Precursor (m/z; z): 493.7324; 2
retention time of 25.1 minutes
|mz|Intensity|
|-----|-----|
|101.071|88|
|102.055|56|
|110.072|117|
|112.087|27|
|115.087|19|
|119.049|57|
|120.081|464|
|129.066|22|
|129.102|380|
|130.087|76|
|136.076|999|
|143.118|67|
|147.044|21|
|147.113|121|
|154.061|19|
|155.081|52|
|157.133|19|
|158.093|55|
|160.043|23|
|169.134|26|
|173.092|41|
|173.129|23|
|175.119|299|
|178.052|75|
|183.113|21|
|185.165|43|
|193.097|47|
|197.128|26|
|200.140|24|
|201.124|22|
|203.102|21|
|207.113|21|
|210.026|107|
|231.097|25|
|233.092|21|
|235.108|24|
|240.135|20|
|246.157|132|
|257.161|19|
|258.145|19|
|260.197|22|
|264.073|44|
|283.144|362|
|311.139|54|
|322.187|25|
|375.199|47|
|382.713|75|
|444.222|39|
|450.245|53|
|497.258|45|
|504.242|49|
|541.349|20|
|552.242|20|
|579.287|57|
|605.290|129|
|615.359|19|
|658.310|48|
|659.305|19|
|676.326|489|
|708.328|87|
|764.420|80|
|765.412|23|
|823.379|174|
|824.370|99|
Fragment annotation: 175.119 (y1+ +R) | 246.157 (y2+ +A) | 375.199 (y3+ +E) | 504.242 (y4+ +E) | 605.290 (y5+ +T) | 676.326 (y6+ +A) | 311.139 (b2+ +YF) | 158.093 (y1-NH3+) | 658.310 (y6-H2O+) | 659.305 (y6-NH3+) | 283.144 (a2+) | 155.081 (internal-AT-H2O) | 173.092 (internal-AT) | 203.102 (internal-TE-CO) | 231.097 (internal-TE) | 102.055 (E immonium) | 112.087 (R-NH3 immonium) | 120.081 (F immonium) | 136.076 (Y immonium)
Sequence: YFATEEAR, 99%
Molecular formula: C44H63N11O15 | Calculated mass: 985.4505 Da | Explained intensity: 58% | Bond coverage: 6 of 7 | Precursor neutral mass: 985.450 Da

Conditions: The digesting enzyme was trypsin. Data were collected with HCD fragmentation on Q Exactive HF.